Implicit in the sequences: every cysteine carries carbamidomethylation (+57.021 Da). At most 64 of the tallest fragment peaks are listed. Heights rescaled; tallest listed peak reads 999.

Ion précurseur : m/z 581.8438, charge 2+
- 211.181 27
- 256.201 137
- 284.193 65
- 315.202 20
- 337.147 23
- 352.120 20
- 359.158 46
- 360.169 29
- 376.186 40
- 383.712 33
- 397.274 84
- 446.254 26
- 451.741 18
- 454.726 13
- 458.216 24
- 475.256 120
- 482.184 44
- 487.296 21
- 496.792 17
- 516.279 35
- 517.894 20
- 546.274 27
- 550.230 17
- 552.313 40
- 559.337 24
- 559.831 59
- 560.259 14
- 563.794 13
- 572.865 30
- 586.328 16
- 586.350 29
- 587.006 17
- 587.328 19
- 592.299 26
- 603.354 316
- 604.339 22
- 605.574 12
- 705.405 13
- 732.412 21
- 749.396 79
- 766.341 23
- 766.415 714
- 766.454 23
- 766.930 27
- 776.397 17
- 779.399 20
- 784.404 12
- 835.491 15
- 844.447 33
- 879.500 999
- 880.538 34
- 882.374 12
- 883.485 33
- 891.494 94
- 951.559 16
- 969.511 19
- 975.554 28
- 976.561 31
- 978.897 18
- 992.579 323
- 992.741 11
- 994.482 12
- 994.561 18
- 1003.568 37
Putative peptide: VAILGYRSVGK
Reliability: 65%
Competing matches: VAILYGRSVGK - 10%
Neutral mass: 1161.673 Da
Fragment matches, taking the likeliest candidate:
- 211.181 27 ?
- 256.201 137 a3
- 284.193 65 b3
- 315.202 20 ?
- 337.147 23 ?
- 352.120 20 ?
- 359.158 46 ?
- 360.169 29 ?
- 376.186 40 ?
- 383.712 33 y7++
- 397.274 84 b4
- 446.254 26 ?
- 451.741 18 ?
- 454.726 13 ?
- 458.216 24 ?
- 475.256 120 ?
- 482.184 44 ?
- 487.296 21 ?
- 496.792 17 y9++
- 516.279 35 ?
- 517.894 20 ?
- 546.274 27 ?
- 550.230 17 ?
- 552.313 40 ?
- 559.337 24 ?
- 559.831 59 ?
- 560.259 14 ?
- 563.794 13 ?
- 572.865 30 ?
- 586.328 16 ?
- 586.350 29 ?
- 587.006 17 ?
- 587.328 19 ?
- 592.299 26 ?
- 603.354 316 ?
- 604.339 22 ?
- 605.574 12 ?
- 705.405 13 ?
- 732.412 21 ?
- 749.396 79 y7-NH3
- 766.341 23 ?
- 766.415 714 y7
- 766.454 23 ?
- 766.930 27 ?
- 776.397 17 ?
- 779.399 20 ?
- 784.404 12 ?
- 835.491 15 ?
- 844.447 33 ?
- 879.500 999 y8
- 880.538 34 ?
- 882.374 12 ?
- 883.485 33 ?
- 891.494 94 ?
- 951.559 16 ?
- 969.511 19 ?
- 975.554 28 y9-NH3
- 976.561 31 y9-NH3 isotope
- 978.897 18 ?
- 992.579 323 y9
- 992.741 11 ?
- 994.482 12 ?
- 994.561 18 ?
- 1003.568 37 ?

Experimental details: In terms of species, the sample is from Mus musculus. The digesting enzyme was trypsin. MS instrument: timsTOF Pro.